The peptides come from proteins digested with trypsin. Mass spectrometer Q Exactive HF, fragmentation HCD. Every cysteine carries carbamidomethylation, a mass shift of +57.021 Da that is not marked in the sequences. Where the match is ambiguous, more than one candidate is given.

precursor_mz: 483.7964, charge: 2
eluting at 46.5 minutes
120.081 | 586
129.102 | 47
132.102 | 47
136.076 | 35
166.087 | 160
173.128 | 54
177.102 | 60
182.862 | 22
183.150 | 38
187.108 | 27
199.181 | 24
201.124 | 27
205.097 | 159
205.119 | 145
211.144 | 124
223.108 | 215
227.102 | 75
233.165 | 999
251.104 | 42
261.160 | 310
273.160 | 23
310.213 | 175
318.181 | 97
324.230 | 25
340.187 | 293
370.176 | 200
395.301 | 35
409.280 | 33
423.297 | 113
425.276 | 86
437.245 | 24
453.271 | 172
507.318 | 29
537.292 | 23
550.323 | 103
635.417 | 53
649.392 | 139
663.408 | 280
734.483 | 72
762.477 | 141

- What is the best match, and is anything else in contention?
  1. IPEIPLVVS, very high

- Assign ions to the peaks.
  205.12	y2
211.14	b2
340.19	b3
453.27	b4
550.32	b5
663.41	b6
762.48	b7
187.11	y2-18
183.15	a2
425.28	a4
635.42	a6
734.48	a7
310.21	internal-PLV
324.23	internal-IPL
409.28	internal-PLVV
423.30	internal-IPLV
649.39	internal-PEIPLV

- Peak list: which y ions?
  y2.

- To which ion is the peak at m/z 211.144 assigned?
  The peak at m/z 211.144 belongs to b2, i.e. the first 2 residues (IP), charge 1+.

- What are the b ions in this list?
  b2, b3, b4, b5, b6 and b7.

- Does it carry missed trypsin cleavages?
  There are none.